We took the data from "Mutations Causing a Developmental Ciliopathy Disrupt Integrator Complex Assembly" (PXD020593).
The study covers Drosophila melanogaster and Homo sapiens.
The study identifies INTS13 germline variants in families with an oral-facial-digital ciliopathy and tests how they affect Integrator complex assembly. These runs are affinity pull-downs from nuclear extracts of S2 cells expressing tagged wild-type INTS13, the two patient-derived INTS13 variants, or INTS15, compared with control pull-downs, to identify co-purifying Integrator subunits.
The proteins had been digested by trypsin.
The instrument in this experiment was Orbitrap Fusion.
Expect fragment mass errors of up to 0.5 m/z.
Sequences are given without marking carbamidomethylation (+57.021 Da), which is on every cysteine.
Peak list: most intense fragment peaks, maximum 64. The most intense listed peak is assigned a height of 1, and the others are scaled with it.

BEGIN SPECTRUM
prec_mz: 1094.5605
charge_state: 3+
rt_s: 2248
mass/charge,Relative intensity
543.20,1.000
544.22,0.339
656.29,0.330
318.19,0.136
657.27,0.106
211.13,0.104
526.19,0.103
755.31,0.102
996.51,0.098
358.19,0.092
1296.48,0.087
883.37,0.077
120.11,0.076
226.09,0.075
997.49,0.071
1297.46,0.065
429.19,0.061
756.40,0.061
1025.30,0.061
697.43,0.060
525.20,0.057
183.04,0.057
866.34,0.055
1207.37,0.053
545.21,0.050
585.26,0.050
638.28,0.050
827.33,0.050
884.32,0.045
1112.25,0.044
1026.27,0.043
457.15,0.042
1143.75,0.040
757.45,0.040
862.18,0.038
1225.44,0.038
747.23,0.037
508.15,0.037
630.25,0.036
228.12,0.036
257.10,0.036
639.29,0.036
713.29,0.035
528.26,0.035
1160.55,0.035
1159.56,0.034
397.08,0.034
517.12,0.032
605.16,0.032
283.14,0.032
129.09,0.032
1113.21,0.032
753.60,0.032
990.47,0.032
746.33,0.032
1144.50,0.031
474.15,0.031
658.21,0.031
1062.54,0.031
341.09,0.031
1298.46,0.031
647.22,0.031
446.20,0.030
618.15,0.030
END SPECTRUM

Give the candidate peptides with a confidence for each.
SDLFFHDYSLAPLFVQQNYLQVLPQGNK, 0.99

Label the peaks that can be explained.
- 120.11: imm. F
- 129.09: y1-H2O+
- 318.19: y3+
- 446.20: y4+
- 525.20: y5-H2O+
- 526.19: y5-NH3+
- 543.20: y5+
- 544.22: y5+ isotope
- 638.28: y6-H2O+
- 656.29: y6+
- 657.27: y6+ isotope
- 747.23: b6+
- 755.31: y7+
- 756.40: y7+ isotope
- 827.33: b14++
- 866.34: y8-NH3+
- 883.37: y8+
- 884.32: y8+ isotope
- 996.51: y9+
- 997.49: y9+ isotope
- 1025.30: b8+
- 1026.27: b8+ isotope
- 1159.56: y10+
- 1225.44: b10+
- 1296.48: b11+
- 1297.46: b11+ isotope

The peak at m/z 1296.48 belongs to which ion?
The ion b11+ accounts for m/z 1296.48: the first 11 residues (SDLFFHDYSLA), charge 1+.